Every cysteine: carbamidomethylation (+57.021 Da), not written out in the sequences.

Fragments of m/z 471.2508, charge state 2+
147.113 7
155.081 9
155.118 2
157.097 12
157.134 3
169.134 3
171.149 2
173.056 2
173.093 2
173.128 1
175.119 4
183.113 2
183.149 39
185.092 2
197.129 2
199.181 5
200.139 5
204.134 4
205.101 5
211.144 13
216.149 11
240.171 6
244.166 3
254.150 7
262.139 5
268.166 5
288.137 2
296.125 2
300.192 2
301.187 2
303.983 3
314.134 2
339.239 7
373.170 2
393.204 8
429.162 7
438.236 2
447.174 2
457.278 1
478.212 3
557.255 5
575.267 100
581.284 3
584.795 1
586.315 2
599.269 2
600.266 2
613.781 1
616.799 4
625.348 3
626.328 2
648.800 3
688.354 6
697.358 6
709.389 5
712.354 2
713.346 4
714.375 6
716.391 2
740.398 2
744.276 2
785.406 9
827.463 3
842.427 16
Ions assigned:
147.113 → y1
155.081 → int GP
157.097 → b2
183.149 → int PI-CO
185.092 → int PS
211.144 → int PI
254.150 → b3
262.139 → y2
268.166 → int GPI
288.137 → y5++
296.125 → int PSE-H2O
314.134 → int PSE
373.170 → y3-H2O
393.204 → y7++
429.162 → int PSED
478.212 → y4
557.255 → y5-H2O
575.267 → y5
688.354 → y6
785.406 → y7
842.427 → y8
Suggested sequence: VGPIPSEDK
Certainty: 0.99
Modified residues: none
Molecular formula: C41H68N10O15
Calculated mass: 940.4866 Da
Error: +0.5 ppm
Intensity explained: 66%
Bonds covered: 7 of 8
Protein's organism: Bos taurus
Precursor neutral mass: 940.487 Da
Likely also present: ILQEGVGPK (2+), giving y2 244.166, y3 301.187, y5 457.278, y7 714.375, y8 827.463

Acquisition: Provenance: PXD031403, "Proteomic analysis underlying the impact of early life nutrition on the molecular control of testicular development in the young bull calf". The sample was taken from Bos taurus. Cleavage enzyme: trypsin. Instrument used: Q Exactive. Fragmentation used: HCD.